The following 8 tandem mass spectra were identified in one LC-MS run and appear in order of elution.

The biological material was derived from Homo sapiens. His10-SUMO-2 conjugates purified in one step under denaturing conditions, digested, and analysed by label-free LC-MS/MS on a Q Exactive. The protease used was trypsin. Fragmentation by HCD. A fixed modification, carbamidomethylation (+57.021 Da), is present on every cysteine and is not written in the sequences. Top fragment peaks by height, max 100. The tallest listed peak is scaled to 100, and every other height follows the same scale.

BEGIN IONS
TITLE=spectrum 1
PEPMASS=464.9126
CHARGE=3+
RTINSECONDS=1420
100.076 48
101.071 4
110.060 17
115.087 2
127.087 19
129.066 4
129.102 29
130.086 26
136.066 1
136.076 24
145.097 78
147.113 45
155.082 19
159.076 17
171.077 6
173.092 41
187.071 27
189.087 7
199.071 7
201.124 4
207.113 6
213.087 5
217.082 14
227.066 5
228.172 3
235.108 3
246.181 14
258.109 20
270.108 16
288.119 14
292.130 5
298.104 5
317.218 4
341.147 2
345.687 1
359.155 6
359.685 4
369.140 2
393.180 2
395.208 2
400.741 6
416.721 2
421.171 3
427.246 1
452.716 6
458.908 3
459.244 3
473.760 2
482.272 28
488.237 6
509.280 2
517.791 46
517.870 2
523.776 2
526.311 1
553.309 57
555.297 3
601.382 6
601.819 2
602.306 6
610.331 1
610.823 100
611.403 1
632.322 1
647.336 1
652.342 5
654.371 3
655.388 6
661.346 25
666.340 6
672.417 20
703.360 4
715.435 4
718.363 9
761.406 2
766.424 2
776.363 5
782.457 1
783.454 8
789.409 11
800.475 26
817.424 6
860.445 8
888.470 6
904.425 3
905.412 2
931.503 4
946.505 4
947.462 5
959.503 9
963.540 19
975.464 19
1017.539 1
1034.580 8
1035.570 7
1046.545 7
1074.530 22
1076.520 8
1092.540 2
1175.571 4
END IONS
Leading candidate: ATDAAYQARQAVK
Match probability: 0.99
Interpreted peaks:
101.071,immonium Q
129.102,y(1)-H2O
130.086,y(1)-NH3
136.076,immonium Y
145.097,a(2)
147.113,y(1)
155.082,b(2)-H2O
159.076,internal DA-CO
173.092,b(2)
187.071,internal DA
189.087,internal TD-CO
199.071,internal TD-H2O
207.113,internal AY-CO
217.082,internal TD
228.172,y(2)-H2O
235.108,internal AY
246.181,y(2)
258.109,internal DAA
270.108,b(3)-H2O
288.119,b(3)
292.130,internal YQ
317.218,y(3)
341.147,b(4)-H2O
359.155,b(4)
400.741,y(7)++
421.171,internal DAAY
458.908,precursor-H2O+++
459.244,precursor-H2O+++ isotope
473.760,y(8)-NH3++
482.272,y(8)++
509.280,y(9)-NH3++
517.791,y(9)++
553.309,y(10)++
601.382,y(5)
601.819,y(11)-H2O++
602.306,y(11)-NH3++
610.823,y(11)++
652.342,y(12)-H2O++
655.388,y(6)-NH3
661.346,y(12)++
672.417,y(6)
783.454,y(7)-NH3
800.475,y(7)
946.505,y(8)-NH3
963.540,y(8)
1017.539,y(9)-NH3
1034.580,y(9)
1076.520,b(10)

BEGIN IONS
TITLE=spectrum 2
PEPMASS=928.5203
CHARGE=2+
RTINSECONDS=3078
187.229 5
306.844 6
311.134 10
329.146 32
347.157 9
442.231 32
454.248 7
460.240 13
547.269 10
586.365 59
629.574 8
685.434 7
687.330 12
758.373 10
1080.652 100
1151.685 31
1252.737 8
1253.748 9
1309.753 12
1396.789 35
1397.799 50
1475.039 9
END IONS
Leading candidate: [Carbamyl]-TTTLSGTAPAAGVVPSRVK
Match probability: 0.90
Interpreted peaks:
329.146,b(3)-H2O
347.157,b(3)
442.231,b(4)-H2O
460.240,b(4)
547.269,b(5)
586.365,y(5)
685.434,y(6)
687.330,b(7)-H2O
758.373,b(8)-H2O
1080.652,y(11)
1151.685,y(12)
1252.737,y(13)
1253.748,y(13) isotope
1309.753,y(14)
1396.789,y(15)
1397.799,y(15) isotope

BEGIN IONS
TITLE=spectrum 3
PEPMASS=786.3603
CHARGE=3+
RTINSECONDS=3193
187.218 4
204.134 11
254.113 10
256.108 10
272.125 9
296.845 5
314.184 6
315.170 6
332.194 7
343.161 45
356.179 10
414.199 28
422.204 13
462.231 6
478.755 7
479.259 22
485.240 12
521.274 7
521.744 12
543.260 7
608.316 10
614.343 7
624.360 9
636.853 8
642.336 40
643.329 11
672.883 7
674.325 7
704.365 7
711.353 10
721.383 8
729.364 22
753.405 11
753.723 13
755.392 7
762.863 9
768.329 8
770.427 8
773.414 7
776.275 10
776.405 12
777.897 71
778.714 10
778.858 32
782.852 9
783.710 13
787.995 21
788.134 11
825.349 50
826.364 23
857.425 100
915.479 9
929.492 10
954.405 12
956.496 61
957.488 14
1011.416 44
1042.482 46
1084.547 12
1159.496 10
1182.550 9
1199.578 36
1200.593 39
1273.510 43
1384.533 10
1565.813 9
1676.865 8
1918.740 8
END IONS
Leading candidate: [Carbamyl]-TQRNVSQVQDFGEGCEFQGK
Match probability: 0.99
Interpreted peaks:
204.134,y(2)
314.184,y(3)-H2O
315.170,y(3)-NH3
332.194,y(3)
343.161,internal VQD
356.179,b(6)-H2O++
462.231,y(4)-NH3
478.755,b(8)++
479.259,y(4)
543.260,b(4)
642.336,b(5)
711.353,b(6)-H2O
729.364,b(6)
768.329,y(6)
825.349,y(7)
857.425,b(7)
954.405,y(8)
956.496,b(8)
1011.416,y(9)
1084.547,b(9)
1182.550,b(10)-NH3
1199.578,b(10)
1273.510,y(11)
1384.533,y(12)-NH3

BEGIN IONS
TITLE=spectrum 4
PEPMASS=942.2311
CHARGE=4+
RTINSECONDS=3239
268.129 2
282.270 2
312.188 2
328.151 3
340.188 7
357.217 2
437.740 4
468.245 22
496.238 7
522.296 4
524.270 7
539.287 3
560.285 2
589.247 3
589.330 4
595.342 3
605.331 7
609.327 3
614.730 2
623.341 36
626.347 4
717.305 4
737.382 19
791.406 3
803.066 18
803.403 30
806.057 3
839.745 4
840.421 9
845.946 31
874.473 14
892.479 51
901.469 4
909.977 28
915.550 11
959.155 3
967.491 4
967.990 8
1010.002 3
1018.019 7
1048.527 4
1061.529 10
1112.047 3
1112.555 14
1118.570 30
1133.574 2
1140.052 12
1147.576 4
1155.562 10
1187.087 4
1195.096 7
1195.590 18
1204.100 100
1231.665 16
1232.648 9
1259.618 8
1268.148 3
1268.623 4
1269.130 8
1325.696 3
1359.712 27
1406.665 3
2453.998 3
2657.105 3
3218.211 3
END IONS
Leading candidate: TPEPVVPTAPELQPSTSTDQPVTSEPTYQATRGRK
Match probability: 0.85
Interpreted peaks:
328.151,b(3)
340.188,internal PEL
468.245,internal PELQ
496.238,internal PTAPE
522.296,internal PEPVV
524.270,b(5)
589.247,internal PSTSTD
589.330,y(10)++
595.342,a(6)
605.331,b(6)-H2O
609.327,internal PTAPEL
623.341,b(6)
803.066,y(22)+++
803.403,y(22)+++ isotope
845.946,y(15)++
874.473,b(9)-H2O
892.479,b(9)
901.469,y(16)-NH3++
909.977,y(16)++
967.491,y(17)++
967.990,y(17)++ isotope
1018.019,y(18)++
1048.527,y(29)+++
1061.529,y(19)++
1112.047,y(20)++
1118.570,b(11)
1155.562,y(21)++
1195.096,y(22)-H2O++
1195.590,y(22)-NH3++
1204.100,y(22)++
1231.665,b(12)
1259.618,y(23)-NH3++
1359.712,b(13)

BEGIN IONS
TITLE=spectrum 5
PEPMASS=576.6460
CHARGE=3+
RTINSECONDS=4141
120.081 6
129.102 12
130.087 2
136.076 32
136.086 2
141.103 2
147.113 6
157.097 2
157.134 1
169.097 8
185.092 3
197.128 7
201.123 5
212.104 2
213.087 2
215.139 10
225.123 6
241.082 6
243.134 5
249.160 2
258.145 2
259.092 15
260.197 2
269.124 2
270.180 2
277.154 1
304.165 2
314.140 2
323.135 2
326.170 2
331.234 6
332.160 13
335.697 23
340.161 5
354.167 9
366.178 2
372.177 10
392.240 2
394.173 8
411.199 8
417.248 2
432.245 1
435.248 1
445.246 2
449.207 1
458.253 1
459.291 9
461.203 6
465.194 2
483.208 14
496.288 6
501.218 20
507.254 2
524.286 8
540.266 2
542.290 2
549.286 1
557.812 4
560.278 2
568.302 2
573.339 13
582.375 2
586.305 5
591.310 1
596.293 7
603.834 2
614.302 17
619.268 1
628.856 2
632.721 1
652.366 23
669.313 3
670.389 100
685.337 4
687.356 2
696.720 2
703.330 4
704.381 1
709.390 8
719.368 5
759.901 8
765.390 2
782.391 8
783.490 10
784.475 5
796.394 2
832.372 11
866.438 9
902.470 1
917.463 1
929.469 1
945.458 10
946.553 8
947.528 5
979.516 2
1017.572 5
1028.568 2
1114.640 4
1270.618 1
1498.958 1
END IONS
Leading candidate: EIEEIPAYLPNGAALK
Match probability: 0.99
Interpreted peaks:
129.102,y(1)-H2O
130.087,y(1)-NH3
136.076,immonium Y
141.103,internal PA-CO
147.113,y(1)
169.097,internal PA
212.104,internal PN
215.139,a(2)
225.123,b(2)-H2O
241.082,internal EE-H2O
243.134,b(2)
249.160,internal YL-CO
259.092,internal EE
260.197,y(2)
269.124,internal PNG
277.154,internal YL
331.234,y(3)
332.160,internal PAY
335.697,y(7)++
340.161,internal PNGA
354.167,b(3)-H2O
372.177,b(3)
392.240,y(8)++
411.199,internal PNGAA
445.246,internal IPAY
459.291,y(5)
483.208,b(4)-H2O
501.218,b(4)
524.286,internal PNGAAL
557.812,y(11)++
573.339,y(6)
586.305,a(5)
596.293,b(5)-H2O
614.302,b(5)
670.389,y(7)
782.391,b(7)
917.463,a(8)
945.458,b(8)
1017.572,y(10)

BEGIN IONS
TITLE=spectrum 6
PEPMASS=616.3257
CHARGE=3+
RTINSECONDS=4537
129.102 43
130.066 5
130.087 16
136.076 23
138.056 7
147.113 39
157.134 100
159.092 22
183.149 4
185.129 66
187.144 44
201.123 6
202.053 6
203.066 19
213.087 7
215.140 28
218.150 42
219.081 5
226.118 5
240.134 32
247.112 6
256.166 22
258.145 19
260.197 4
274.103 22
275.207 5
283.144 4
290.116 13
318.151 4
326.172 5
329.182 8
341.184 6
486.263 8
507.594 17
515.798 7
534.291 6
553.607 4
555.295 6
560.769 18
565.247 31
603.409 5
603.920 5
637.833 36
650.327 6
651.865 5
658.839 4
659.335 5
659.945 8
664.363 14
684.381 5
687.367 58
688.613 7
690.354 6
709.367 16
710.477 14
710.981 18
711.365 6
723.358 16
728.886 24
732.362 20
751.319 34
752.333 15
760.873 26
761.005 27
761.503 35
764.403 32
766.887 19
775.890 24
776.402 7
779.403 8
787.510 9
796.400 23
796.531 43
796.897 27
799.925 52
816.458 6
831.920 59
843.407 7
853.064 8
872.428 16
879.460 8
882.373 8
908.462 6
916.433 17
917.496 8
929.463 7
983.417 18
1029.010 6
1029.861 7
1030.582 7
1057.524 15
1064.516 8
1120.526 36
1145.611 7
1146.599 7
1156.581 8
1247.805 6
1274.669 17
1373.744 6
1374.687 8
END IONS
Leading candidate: ALAAM[Oxidation]VEDLTERALEAK
Match probability: 0.99
Interpreted peaks:
129.102,y(1)-H2O
130.087,y(1)-NH3
147.113,y(1)
157.134,a(2)
185.129,b(2)
201.123,y(2)-NH3
218.150,y(2)
256.166,b(3)
290.116,internal AAM[Oxidation]
318.151,internal AM[Oxidation]V
329.182,y(3)-H2O
515.798,y(9)++
555.295,b(6)-H2O
637.833,y(11)++
687.367,y(12)++
764.403,y(14)-CH4SO++
796.400,y(14)++
796.897,y(14)++ isotope
799.925,y(15)-CH4SO++
816.458,y(7)
831.920,y(15)++
879.460,y(16)-H2O++
917.496,y(8)
1030.582,y(9)
1145.611,y(10)
1274.669,y(11)

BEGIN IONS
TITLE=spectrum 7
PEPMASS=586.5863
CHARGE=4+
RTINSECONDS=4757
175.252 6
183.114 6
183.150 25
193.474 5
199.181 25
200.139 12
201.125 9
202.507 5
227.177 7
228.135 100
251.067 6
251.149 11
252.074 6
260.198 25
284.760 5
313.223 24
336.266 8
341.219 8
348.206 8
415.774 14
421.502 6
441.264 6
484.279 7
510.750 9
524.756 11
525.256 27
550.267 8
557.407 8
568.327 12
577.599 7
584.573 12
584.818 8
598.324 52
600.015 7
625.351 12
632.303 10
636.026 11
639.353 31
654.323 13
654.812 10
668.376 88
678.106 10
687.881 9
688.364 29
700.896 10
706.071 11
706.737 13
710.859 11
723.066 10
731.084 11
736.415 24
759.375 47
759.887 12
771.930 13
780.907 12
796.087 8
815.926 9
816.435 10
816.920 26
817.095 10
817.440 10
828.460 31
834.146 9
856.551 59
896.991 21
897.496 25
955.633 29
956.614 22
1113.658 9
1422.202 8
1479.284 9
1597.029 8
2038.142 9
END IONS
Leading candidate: GGLIPLHNAASYGHVDIAALLIK
Match probability: 0.90
Interpreted peaks:
200.139,a(3)
228.135,b(3)
260.198,y(2)
313.223,a(4)
341.219,b(4)
348.206,internal PLH
557.407,y(5)
598.324,y(17)+++
636.026,y(18)+++
668.376,y(19)+++
706.071,y(20)+++
828.460,y(16)++
856.551,y(8)
896.991,y(17)++
897.496,y(17)++ isotope
955.633,y(9)

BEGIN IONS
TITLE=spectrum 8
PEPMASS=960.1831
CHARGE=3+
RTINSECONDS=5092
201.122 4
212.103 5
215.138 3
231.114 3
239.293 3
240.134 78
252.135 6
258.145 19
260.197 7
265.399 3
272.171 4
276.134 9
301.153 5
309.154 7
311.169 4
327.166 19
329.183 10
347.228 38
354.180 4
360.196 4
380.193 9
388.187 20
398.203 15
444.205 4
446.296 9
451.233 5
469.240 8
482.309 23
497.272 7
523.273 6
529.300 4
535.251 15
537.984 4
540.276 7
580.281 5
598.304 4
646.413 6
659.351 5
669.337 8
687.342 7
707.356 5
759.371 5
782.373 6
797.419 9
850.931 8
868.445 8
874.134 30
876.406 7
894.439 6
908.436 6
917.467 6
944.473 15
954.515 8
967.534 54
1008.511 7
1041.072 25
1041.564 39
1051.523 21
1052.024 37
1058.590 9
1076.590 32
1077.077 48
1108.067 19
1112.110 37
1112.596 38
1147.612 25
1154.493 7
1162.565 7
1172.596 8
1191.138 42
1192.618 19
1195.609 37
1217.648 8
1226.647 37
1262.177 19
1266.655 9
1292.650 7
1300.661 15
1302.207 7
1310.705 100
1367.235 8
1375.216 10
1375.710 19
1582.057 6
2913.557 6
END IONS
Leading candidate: KEPAASAAAFPSQRTSWGFLQSLVSIK selected as M+1
Match probability: 0.90
Interpreted peaks:
201.122,internal SL
215.138,y(4)-NH3++
240.134,b(2)-H2O
258.145,b(2)
260.197,y(2)
301.153,internal AASA
311.169,internal LQS-H2O
327.166,internal PAAS
329.183,internal LQS
347.228,y(3)
398.203,internal PAASA
446.296,y(4)
469.240,internal PAASAA
497.272,b(5)
646.413,y(6)
797.419,b(9)
874.134,y(25)+++
944.473,b(10)
967.534,y(17)++
1041.072,y(18)++
1041.564,y(18)++ isotope
1076.590,y(19)++
1108.067,b(21)-NH3++
1112.110,y(20)++
1147.612,y(21)++
1191.138,y(22)++
1217.648,y(23)-H2O++
1226.647,y(23)++
1262.177,y(24)++
1300.661,b(25)-H2O++
1302.207,y(25)-NH3++
1310.705,y(25)++
1375.216,y(26)++
1375.710,y(26)++ isotope